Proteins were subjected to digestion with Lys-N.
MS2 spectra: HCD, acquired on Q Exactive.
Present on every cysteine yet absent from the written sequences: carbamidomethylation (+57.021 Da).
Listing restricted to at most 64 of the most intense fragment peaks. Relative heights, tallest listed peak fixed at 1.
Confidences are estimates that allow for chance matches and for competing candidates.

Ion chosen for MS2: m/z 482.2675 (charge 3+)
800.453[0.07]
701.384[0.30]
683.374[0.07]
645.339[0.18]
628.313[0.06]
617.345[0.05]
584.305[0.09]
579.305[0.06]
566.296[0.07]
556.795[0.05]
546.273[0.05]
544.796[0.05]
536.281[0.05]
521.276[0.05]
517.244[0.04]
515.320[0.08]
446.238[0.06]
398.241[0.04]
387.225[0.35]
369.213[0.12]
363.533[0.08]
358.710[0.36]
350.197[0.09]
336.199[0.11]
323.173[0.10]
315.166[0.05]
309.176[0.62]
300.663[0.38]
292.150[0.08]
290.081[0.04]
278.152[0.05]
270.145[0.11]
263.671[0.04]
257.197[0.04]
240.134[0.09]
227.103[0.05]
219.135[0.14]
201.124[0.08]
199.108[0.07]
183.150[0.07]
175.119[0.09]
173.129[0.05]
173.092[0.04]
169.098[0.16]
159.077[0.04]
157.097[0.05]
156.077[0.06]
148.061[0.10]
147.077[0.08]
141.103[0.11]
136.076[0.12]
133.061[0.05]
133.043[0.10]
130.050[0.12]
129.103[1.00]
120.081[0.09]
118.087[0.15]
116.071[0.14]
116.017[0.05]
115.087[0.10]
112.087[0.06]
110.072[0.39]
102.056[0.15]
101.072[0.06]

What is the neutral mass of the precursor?
Computed: 1443.781 Da. Method: (m/z − 1.00728) × 3.

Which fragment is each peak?
102.056 (immonium E) | 118.087 (y1) | 129.103 (b2 2+) | 133.043 (immonium C(cam)) | 201.124 (y2-H2O) | 219.135 (y2) | 257.197 (b2) | 270.145 (internal PAT) | 315.166 (internal GEK) | 323.173 (b5 2+) | 369.213 (b3-NH3) | 387.225 (y4) | 398.241 (internal KPAT) | 515.320 (y5) | 517.244 (internal KECV) | 521.276 (b9-NH3 2+) | 546.273 (b4) | 617.345 (a5) | 628.313 (b5-NH3) | 645.339 (b5) | 683.374 (y7-H2O) | 701.384 (y7) | 800.453 (y8)

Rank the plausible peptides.
KKECVVGEKPATV
Match confidence: almost certain, 99%

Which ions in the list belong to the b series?
b2, b4 and b5.

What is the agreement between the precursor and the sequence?
The calculated m/z comes out at 482.2658, for an error of +3.5 ppm.